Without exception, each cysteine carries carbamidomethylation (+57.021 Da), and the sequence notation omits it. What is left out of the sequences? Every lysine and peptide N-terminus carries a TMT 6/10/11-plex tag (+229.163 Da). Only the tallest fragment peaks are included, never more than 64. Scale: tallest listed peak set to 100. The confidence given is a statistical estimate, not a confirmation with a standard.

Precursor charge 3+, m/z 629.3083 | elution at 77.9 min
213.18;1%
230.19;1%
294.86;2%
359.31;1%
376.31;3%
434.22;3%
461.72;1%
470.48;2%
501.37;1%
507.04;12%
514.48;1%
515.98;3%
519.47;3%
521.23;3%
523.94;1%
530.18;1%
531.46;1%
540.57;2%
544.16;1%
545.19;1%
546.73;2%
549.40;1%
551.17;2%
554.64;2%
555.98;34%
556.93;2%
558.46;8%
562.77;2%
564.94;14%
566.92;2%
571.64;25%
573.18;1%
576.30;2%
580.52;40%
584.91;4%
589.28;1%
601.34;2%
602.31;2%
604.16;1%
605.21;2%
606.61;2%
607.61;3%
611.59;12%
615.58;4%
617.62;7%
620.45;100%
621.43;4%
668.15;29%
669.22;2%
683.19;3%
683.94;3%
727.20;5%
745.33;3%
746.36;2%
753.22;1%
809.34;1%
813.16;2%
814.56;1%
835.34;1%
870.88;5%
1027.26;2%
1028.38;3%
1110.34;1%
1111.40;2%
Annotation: 434.22 (y4) | 521.23 (y5) | 584.91 (b10-H3PO4²⁺) | 620.45 (y6) | 621.43 (y6 iso1) | 668.15 (a4) | 745.33 (y15²⁺) | 813.16 (b14²⁺)
ID: S[+79.9663]PSDLLDASAVSATSR, probability 65%; alternatively SPSDLLDAS[+79.9663]AVSATSR, probability 10%; alternatively SPS[+79.9663]DLLDASAVSATSR, probability 10%
Taxon: Homo sapiens; Neutral mass: 1884.903 Da

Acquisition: The specimen is from Homo sapiens. Experimental condition: strain: HEK293T; material: cells; extract: phosphopeptide enrichment (Fe-NTA); fraction: 4. Proteins were digested with trypsin. How were the spectra acquired? On Orbitrap Fusion Lumos, using CID. MS2 resolution: low (0.5 m/z tolerance).